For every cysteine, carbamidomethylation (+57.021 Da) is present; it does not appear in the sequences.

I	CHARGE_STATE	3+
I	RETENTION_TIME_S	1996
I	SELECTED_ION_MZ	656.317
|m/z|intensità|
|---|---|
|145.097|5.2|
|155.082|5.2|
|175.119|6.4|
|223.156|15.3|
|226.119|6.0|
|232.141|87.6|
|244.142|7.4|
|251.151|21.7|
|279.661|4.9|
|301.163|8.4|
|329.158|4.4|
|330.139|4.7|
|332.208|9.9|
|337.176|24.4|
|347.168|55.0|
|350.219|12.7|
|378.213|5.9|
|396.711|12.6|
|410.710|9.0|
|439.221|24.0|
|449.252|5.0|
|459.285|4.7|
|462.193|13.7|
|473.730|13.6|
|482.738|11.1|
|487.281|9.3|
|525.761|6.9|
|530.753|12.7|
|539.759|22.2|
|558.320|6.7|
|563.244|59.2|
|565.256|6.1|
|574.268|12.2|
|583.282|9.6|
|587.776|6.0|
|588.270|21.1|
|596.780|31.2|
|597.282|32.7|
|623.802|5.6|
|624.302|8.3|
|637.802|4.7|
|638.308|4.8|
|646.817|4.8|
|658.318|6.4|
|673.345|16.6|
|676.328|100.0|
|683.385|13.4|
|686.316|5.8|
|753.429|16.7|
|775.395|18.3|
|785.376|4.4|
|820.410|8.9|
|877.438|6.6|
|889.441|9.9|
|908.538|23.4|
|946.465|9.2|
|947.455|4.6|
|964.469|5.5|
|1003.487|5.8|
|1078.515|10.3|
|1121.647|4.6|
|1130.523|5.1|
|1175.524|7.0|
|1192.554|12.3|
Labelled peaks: 175.119: y1 +R; 232.141: y2 +G; 347.168: y3 +N(+0.98); 462.193: y4 +D; 563.244: y5 +T; 676.328: y6 +L; 775.395: y7 +V; 889.441: y8 +N; 1003.487: y9 +N; 574.268: y11^2 +GS; 251.151: b2 +HL; 350.219: b3 +V; 487.281: b4 +H; 244.142: b4^2; 558.320: b5 +A; 279.661: b5^2; 673.345: b6 +D; 337.176: b6^2; 820.410: b7 +F; 410.710: b7^2; 877.438: b8 +G; 439.221: b8^2; 964.469: b9 +S; 482.738: b9^2; 1078.515: b10 +N; 539.759: b10^2; 1192.554: b11 +N; 596.780: b11^2; 329.158: y3-H2O; 330.139: y3-NH3; 658.318: y6-H2O; 1130.523: y11-NH3; 332.208: b3-H2O; 946.465: b9-H2O; 473.730: b9-H2O^2; 530.753: b10-H2O^2; 1175.524: b11-NH3; 587.776: b11-H2O^2; 588.270: b11-NH3^2; 637.802: b12-NH3^2; 223.156: a2; 459.285: a4; 597.282: b11^2+i; 638.308: b12-NH3^2+i
Potential peptides: {"HLVHADFGSNNVLTDN(+0.98)GR": "confident, 99%"}
PTMs: deamidation on N16; Matched intensity: 83%; Bond coverage: 16 of 17; Protein's organism: Gibberella zeae; Neutral mass: 1965.929 Da; Stretches of unproven order: H1-L2

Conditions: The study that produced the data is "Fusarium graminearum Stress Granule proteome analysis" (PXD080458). organism=Fusarium graminearum. Sample conditions: extract: stress granule-enriched fraction. The digestion used trypsin. Measurements were performed with Q Exactive as the instrument.